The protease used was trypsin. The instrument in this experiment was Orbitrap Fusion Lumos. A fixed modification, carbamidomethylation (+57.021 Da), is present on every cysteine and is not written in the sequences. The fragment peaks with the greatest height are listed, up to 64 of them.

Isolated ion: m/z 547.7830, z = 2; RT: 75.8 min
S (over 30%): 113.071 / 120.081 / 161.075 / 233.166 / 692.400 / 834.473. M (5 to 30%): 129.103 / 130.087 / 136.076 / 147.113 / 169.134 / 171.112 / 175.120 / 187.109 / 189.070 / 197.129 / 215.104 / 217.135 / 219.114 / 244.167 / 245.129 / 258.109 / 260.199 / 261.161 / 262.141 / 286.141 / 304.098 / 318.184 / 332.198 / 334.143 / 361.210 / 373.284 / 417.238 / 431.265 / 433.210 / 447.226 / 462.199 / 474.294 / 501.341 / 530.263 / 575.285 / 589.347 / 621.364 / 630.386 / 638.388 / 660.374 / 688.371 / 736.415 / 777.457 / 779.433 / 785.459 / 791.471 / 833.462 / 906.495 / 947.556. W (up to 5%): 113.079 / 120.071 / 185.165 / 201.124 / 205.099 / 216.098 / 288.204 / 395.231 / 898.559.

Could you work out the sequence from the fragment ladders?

For the precursor at m/z 547.7830 in charge state 2+, the neutral mass is 1093.551 Da.

y ladder as read from the C-terminus, with water plus a proton (19.018) as the base:
y1 147.113: +128.095 = K
y2 262.141: +115.028 = D
y4 474.294: +212.153 = maybe L/I + V; order not shown
y5 621.364: +147.070 = F
y6 692.400: +71.036 = A
y7 791.471: +99.071 = V
y8 906.495: +115.024 = D
Interval from the last y ion to the full peptide (MH+): 188.06 = maybe G + M, or S + T; order not shown

Starting from a proton (1.007), the b series reads from the N-terminus:
b2 189.070: +188.063 = maybe G + M, or S + T; order not shown
b3 304.098: +115.028 = D

What the steps support is [188.063]DVAF[212.153]DK; they leave the rest open.

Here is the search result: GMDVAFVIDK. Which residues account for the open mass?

188.063: GM, 188.062 by calculation
212.153: VI, 212.152 by calculation
Total: 1093.548 Da calculated, 1093.551 Da from the precursor.

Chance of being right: 0.98
Assigned peaks:
* 147.113 = y1
* 262.141 = y2
* 474.294 = y4
* 621.364 = y5
* 692.400 = y6
* 791.471 = y7
* 906.495 = y8
* 189.070 = b2
* 304.098 = b3
* 129.103 = y1-H2O
* 130.087 = y1-NH3
* 161.075 = a2
* 286.141 = internal-DVA
* 318.184 = internal-VAF
* 431.265 = internal-AFVI
* 433.210 = internal-DVAF
* 120.081 = imm F